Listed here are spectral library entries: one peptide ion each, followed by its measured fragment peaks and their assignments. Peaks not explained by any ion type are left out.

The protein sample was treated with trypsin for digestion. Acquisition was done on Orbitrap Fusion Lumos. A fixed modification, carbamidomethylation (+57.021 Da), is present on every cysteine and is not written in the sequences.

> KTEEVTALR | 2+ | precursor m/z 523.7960
[
(101.107 4) "a1+"
(158.092 1) "y1-NH3+"
(175.119 9) "y1+"
(185.128 3) "internal-AL"
(203.103 2) "internal-TE-CO"
(212.139 3) "b2-H2O+"
(213.122 3) "b2-NH3+"
(230.150 4) "b2+"
(231.097 2) "internal-TE"
(271.175 2) "y2-NH3+"
(288.203 1) "y2+"
(341.181 1) "b3-H2O+"
(359.192 1) "b3+"
(359.241 3) "y3+"
(360.140 2) "internal-TEE"
(443.261 1) "y4-NH3+"
(460.287 14) "y4+"
(471.213 1) "b4-NH3+"
(514.789 10) "prec-H2O++"
(559.356 18) "y5+"
(670.384 1) "y6-H2O+"
(688.397 24) "y6+"
(759.388 2) "b7+"
(799.428 5) "y7-H2O+"
(817.439 63) "y7+"
(900.475 13) "y8-H2O+"
(918.487 100) "y8+"
(1046.583 74) "prec+"
]
Probability: 0.99

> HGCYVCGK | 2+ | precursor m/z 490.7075
[
(110.071 100) "immonium H"
(129.102 24) "y1-H2O+"
(133.043 11) "immonium C(cam)"
(195.086 32) "b2+"
(204.135 26) "y2+"
(364.164 38) "y3+"
(518.184 30) "b4+"
(617.247 28) "b5+"
(786.326 18) "y6+"
(843.345 46) "y7+"
]
Probability: 0.99

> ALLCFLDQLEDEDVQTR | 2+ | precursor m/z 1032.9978
[
(120.081 17) "immonium F"
(133.043 14) "immonium C(cam)"
(157.133 28) "a2+"
(158.092 4) "y1-NH3+"
(175.119 22) "y1+"
(185.128 43) "b2+"
(233.165 4) "internal-FL-CO"
(244.092 5) "internal-DQ"
(246.125 5) "internal-LC-CO"
(261.159 4) "internal-FL"
(274.121 27) "internal-LC"
(276.166 12) "y2+"
(280.111 33) "internal-CF-CO"
(298.212 27) "b3+"
(308.106 28) "internal-CF"
(357.174 6) "internal-LDQ"
(387.200 9) "y3-NH3+"
(404.224 23) "y3+"
(421.189 36) "internal-LCF"
(430.246 6) "a4+"
(458.243 8) "b4+"
(503.294 70) "y4+"
(536.215 15) "internal-CFLD"
(577.313 9) "a5+"
(605.312 13) "b5+"
(618.319 27) "y5+"
(729.351 7) "y6-H2O+"
(747.362 60) "y6+"
(862.388 50) "y7+"
(973.417 16) "y8-H2O+"
(991.430 72) "y8+"
(1104.515 68) "y9+"
(1214.571 10) "y10-H2O+"
(1215.547 50) "y10-NH3+"
(1232.571 47) "y10+"
(1329.583 9) "y11-H2O+"
(1347.598 100) "y11+"
(1443.660 4) "y12-NH3+"
(1460.684 59) "y12+"
(1607.753 37) "y13+"
]
Probability: 0.99